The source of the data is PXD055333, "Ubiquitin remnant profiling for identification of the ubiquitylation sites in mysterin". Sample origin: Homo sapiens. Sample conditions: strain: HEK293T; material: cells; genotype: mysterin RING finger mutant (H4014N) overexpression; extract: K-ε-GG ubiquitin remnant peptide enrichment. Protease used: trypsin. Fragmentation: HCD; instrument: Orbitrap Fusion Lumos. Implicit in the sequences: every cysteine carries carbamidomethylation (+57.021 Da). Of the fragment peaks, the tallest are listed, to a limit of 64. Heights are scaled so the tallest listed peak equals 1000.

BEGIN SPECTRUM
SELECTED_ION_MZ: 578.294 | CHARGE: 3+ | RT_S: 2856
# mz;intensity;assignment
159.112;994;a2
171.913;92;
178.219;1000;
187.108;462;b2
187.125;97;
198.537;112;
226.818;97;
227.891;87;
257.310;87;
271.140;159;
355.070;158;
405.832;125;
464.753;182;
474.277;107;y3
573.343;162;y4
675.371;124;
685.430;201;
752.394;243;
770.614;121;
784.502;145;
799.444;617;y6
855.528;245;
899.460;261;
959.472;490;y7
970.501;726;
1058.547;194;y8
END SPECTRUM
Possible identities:
* SVSSSVQVCPEVGK[GG]R (confidence 90%)
Share of listed intensity explained: 42%; Bond coverage: 6 of 14; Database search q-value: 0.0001; Protein's organism: Homo sapiens; Precursor neutral mass: 1731.860 Da; Order taken from the database: S1-V2, S3-Q7, P10-E11, G13-R15